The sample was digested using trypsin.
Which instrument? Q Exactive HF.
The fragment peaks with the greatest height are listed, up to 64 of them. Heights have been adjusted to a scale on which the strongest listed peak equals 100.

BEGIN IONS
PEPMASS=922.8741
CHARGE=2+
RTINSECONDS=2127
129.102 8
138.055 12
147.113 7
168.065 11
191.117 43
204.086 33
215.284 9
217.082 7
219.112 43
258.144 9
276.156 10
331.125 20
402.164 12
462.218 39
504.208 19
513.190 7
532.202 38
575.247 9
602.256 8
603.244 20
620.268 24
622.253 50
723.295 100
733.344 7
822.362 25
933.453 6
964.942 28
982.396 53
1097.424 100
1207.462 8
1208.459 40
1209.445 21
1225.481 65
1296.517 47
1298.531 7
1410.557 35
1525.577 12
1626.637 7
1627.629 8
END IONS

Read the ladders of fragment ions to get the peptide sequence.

Precursor m/z = 922.8741, charge = 2+, neutral mass = 1843.734 Da.

The y series is read from the C-terminus and starts from water plus a proton (19.018):
y1 147.113: +128.095 = K
y2 276.156: +129.043 = E
y? 462.218: +186.062 = a gap that may be W, or A + D, or E + G (this step gives no order)
y? 622.253: +160.035 = C(+57.02)
y? 723.295: +101.042 = T
y? 822.362: +99.067 = V
y? 982.396: +160.034 = C(+57.02)
y? 1097.424: +115.028 = D
y? 1225.481: +128.057 = Q
y? 1296.517: +71.036 = A
y? 1410.557: +114.040 = N
y? 1525.577: +115.020 = D
y? 1626.637: +101.060 = T
Difference between MH+ and the last y ion: 218.10 = a gap that may be A + F (this step gives no order)

In the b series, reading runs from the N-terminus and begins at a proton (1.007):
b2 219.112: +218.105 = a gap that may be A + F (this step gives no order)
b? 620.268: +401.156 = residues left unassigned

Result: [218.105]TDNAQDC(+57.02)VTC(+57.02)[186.062]EK, incomplete where a mass is shown.

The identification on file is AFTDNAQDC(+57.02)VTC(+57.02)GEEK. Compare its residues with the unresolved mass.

218.105: AF, 218.106 by calculation
186.062: GE, 186.064 by calculation
The whole peptide comes to 1843.735 Da, against 1843.734 measured.

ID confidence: very strong, 99%
Peak annotations: 129.102: y1-H2O; 147.113: y1; 191.117: a2; 217.082: internal TD; 219.112: b2; 258.144: y2-H2O; 276.156: y2; 331.125: internal TDN; 402.164: internal TDNA; 462.218: y4; 532.202: b5-NH3; 602.256: b6-H2O; 603.244: b6-NH3; 620.268: b6; 622.253: y5; 723.295: y6; 822.362: y7; 982.396: y8; 1097.424: y9; 1207.462: y10-H2O; 1208.459: y10-NH3; 1225.481: y10; 1296.517: y11; 1410.557: y12; 1525.577: y13; 1626.637: y14; 1627.629: y14 M+1